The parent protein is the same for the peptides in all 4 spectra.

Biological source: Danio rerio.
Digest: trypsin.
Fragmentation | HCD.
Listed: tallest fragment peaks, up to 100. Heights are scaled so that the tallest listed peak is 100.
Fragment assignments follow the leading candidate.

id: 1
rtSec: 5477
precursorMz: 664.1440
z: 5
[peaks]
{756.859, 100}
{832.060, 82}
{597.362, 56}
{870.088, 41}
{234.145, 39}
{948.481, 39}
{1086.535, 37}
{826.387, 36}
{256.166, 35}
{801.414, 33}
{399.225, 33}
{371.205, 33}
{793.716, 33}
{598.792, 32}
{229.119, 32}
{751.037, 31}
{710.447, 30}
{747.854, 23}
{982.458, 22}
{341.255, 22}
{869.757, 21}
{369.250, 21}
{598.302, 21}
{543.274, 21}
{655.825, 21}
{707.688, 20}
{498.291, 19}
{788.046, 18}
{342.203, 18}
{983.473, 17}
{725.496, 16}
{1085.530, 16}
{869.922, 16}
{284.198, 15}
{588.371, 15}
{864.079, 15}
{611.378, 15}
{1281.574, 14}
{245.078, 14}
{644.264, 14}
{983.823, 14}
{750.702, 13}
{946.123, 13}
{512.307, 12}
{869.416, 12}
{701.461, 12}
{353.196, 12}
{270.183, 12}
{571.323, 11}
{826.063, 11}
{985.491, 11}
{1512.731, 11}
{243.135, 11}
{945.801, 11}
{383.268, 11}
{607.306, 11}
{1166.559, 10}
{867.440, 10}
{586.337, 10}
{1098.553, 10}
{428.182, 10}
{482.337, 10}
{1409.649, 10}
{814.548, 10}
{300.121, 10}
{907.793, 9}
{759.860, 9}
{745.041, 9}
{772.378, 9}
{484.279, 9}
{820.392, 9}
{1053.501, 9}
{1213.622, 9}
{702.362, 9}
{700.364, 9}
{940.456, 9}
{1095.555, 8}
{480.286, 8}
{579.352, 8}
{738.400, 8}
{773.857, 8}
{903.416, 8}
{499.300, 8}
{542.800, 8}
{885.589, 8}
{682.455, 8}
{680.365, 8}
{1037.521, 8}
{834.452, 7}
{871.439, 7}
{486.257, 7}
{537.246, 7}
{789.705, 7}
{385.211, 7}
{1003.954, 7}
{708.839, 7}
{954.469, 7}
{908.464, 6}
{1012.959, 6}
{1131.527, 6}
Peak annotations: 234.145 y2 +SK, 371.205 y3 +H, 571.323 y5 +TV, 700.364 y6 +E, 801.414 y7 +T, 948.481 y8 +F, 543.274 y9^2 +H, 607.306 y10^2 +Q, 756.859 y13^2 +PSD, 869.416 y15^2 +PQ, 707.688 y18^3 +NRL, 750.702 y19^3 +E, 793.716 y20^3 +E, 832.060 y21^3 +D, 869.757 y22^3 +L, 945.801 y24^3 +DI, 256.166 b3 +VVG, 369.250 b4 +I, 482.337 b5 +L, 597.362 b6 +D, 710.447 b7 +I, 353.196 y3-18, 598.302 y10-18^2, 598.792 y10-17^2, 747.854 y13-18^2, 579.352 b6-18, 341.255 a4, 682.455 a7, 229.119 int(LD), 245.078 int(DE), 270.183 int(VGI), 284.198 int(GIL), 300.121 int(PSD), 342.203 int(ILD), 383.268 int(VGIL), 399.225 int(GILD), 428.182 int(QPSD), 751.037 y19^3 13C, 869.922 y15^2 13C, 870.088 y22^3 13C
Peptide matches:
* VVGILDILDEENRLPQPSDQHFTETVHSK (prob. 99%)

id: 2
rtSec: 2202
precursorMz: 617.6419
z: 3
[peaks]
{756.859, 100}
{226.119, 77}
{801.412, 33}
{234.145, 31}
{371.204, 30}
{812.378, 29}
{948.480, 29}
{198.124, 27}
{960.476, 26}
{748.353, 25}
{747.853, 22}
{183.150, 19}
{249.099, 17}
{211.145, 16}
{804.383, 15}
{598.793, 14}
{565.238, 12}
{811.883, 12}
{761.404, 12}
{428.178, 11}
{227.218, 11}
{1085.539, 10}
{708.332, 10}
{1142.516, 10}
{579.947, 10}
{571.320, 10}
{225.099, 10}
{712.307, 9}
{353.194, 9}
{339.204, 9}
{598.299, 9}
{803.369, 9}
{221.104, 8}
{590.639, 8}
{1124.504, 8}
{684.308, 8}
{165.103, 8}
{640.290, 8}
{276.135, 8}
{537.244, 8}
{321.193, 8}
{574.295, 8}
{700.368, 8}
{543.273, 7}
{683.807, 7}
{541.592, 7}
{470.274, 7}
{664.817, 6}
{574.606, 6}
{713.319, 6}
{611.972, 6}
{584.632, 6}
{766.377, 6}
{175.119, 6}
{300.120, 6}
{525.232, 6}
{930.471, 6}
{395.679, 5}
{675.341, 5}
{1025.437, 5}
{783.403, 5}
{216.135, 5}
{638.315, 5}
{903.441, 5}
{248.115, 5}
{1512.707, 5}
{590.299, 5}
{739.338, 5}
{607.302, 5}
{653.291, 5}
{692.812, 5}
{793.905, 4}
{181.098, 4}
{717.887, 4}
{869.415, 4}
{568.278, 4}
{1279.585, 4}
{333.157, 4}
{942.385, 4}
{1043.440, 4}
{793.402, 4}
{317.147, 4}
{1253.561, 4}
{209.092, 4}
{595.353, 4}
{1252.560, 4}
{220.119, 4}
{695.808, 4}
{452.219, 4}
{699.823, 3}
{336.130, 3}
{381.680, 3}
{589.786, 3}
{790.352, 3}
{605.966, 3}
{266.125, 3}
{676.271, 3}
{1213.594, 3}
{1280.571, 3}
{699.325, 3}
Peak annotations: 234.145 y2 +SK, 371.204 y3 +H, 470.274 y4 +V, 571.320 y5 +T, 700.368 y6 +E, 801.412 y7 +T, 948.480 y8 +F, 1085.539 y9 +H, 543.273 y9^2, 1213.594 y10 +Q, 607.302 y10^2, 664.817 y11^2 +D, 708.332 y12^2 +S, 1512.707 y13 +P, 756.859 y13^2, 869.415 y15^2 +PQ, 579.947 y15^3, 211.145 b2 +LP, 339.204 b3 +Q, 638.315 b6 +PSD, 766.377 b7 +Q, 903.441 b8 +H, 452.219 b8^2, 216.135 y2-18, 353.194 y3-18, 783.403 y7-18, 930.471 y8-18, 598.299 y10-18^2, 598.793 y10-17^2, 699.325 y12-18^2, 699.823 y12-17^2, 747.853 y13-18^2, 811.883 y14-18^2, 812.378 y14-17^2, 321.193 b3-18, 183.150 a2, 198.124 int(PQ-28), 225.099 int(HS), 226.119 int(PQ), 266.125 int(QH), 300.120 int(PSD), 428.178 int(QPSD), 525.232 int(PQPSD), 565.238 int(PSDQH), 653.291 int(PQPSDQ), 712.307 int(PSDQHF), 748.353 y13-18^2 13C
Peptide matches:
* LPQPSDQHFTETVHSK (prob. 99%)

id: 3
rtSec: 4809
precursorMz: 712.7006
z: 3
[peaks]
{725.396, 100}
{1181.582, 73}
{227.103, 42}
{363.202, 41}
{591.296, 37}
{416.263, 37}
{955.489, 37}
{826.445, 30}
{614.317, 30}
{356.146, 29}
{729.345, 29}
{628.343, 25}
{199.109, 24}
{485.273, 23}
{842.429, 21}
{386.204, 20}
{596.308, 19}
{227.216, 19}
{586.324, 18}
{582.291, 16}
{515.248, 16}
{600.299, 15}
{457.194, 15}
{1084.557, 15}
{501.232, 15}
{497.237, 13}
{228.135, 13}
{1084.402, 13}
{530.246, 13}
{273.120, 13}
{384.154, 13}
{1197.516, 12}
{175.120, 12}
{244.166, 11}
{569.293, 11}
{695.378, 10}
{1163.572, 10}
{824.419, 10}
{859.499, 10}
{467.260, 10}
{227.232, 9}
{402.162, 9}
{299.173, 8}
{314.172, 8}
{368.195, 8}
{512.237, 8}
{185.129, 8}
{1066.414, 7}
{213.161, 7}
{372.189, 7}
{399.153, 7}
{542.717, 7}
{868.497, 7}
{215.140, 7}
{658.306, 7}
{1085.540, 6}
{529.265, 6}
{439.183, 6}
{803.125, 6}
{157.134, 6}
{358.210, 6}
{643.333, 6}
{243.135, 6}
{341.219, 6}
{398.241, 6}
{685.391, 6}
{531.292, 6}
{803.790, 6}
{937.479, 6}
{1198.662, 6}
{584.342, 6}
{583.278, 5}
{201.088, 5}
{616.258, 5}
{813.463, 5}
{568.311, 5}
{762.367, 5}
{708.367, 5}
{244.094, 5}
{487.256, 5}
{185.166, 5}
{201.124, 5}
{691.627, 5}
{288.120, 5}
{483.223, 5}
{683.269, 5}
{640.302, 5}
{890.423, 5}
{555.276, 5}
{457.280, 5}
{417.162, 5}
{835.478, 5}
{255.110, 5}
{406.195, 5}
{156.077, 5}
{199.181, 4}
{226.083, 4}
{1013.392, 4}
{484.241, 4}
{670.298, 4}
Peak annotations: 175.120 y1 +R, 416.263 y4 +AGL, 531.292 y5 +D, 628.343 y6 +P, 725.396 y7 +P, 363.202 y7^2, 826.445 y8 +T, 955.489 y9 +E, 591.296 y11^2 +PE, 185.129 b2 +IA, 529.265 b5 +QSE, 600.299 b6 +A, 729.345 b7 +E, 842.429 b8 +L, 708.367 y7-17, 937.479 y9-18, 695.378 y13-18^2, 512.237 b5-17, 582.291 b6-18, 583.278 b6-17, 824.419 b8-18, 157.134 a2, 199.109 int(TP), 201.088 int(EA), 215.140 int(EL-28), 227.103 int(PE), 243.135 int(EL), 244.094 int(DAG), 288.120 int(SEA), 314.172 int(AEL), 356.146 int(PEE), 417.162 int(SEAE), 457.194 int(PEET)
Peptide matches:
* IAQSEAELIPEETPPDAGLR (prob. 99%)

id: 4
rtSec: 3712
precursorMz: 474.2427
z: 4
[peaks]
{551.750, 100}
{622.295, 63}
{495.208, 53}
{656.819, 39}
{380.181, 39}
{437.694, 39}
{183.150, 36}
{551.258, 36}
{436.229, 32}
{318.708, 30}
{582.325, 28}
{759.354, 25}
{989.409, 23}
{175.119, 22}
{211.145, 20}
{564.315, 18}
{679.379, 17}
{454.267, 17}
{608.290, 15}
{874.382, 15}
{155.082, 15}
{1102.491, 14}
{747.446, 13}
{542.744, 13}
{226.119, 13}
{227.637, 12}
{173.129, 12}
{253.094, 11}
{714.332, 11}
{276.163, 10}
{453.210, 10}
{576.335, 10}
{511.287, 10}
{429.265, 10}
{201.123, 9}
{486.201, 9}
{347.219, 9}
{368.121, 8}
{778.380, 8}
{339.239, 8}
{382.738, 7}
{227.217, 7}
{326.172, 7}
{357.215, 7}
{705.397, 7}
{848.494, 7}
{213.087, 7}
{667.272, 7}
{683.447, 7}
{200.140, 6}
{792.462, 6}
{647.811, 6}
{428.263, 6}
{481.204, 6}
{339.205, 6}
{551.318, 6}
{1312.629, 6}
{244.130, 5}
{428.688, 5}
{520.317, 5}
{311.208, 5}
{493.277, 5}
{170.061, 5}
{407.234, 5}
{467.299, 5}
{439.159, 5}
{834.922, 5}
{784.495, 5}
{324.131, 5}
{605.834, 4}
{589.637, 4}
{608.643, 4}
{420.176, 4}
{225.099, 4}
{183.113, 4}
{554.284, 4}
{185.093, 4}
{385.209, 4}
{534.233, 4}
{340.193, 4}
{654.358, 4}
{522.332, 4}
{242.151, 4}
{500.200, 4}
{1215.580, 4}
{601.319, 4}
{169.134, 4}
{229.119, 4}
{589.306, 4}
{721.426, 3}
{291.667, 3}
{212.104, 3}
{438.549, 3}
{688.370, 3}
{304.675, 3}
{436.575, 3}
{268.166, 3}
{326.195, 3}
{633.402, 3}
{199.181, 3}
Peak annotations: 175.119 y1 +R, 436.229 y3 +FN, 551.258 y4 +D, 622.295 y5 +A, 759.354 y6 +H, 380.181 y6^2, 874.382 y7 +D, 437.694 y7^2, 989.409 y8 +D, 495.208 y8^2, 1102.491 y9 +L, 551.750 y9^2, 1215.580 y10 +L, 608.290 y10^2, 1312.629 y11 +P, 656.819 y11^2, 714.332 y12^2 +D, 778.380 y13^2 +K, 834.922 y14^2 +L, 589.306 y15^3 +P, 226.119 b3 +AGP, 339.205 b4 +L, 467.299 b5 +K, 582.325 b6 +D, 291.667 b6^2, 679.379 b7 +P, 340.193 b7^2, 792.462 b8 +L, 534.233 y4-17, 428.688 y7-18^2, 486.201 y8-18^2, 542.744 y9-18^2, 647.811 y11-18^2, 564.315 b6-18, 311.208 a4, 155.082 int(GP), 183.150 int(PL-28), 185.093 int(DP-28), 201.123 int(LD-28), 211.145 int(PL), 213.087 int(DP), 225.099 int(DH-28), 229.119 int(LD), 244.130 int(KD), 253.094 int(DH), 268.166 int(GPL), 324.131 int(DHA), 326.172 int(DPL), 339.239 int(PLK), 357.215 int(LKD), 368.121 int(DDH), 439.159 int(DDHA), 454.267 int(PLKD), 481.204 int(LDDH), 551.318 int(PLKDP), 554.284 int(PLLDD), 589.637 y15^3 13C
Peptide matches:
* AGPLKDPLLDDHADFNR (prob. 99%)

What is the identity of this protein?
Unconventional myosin-VI (myo6a, A0A8M9PH95).

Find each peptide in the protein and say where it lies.
AGPLKDPLLDDHADFNR (303-319), VVGILDILDEENRLPQPSDQHFTETVHSK (522-550), LPQPSDQHFTETVHSK (535-550), IAQSEAELIPEETPPDAGLR (1015-1034).

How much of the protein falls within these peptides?
Coverage: 66 of 1288 residues, 5%.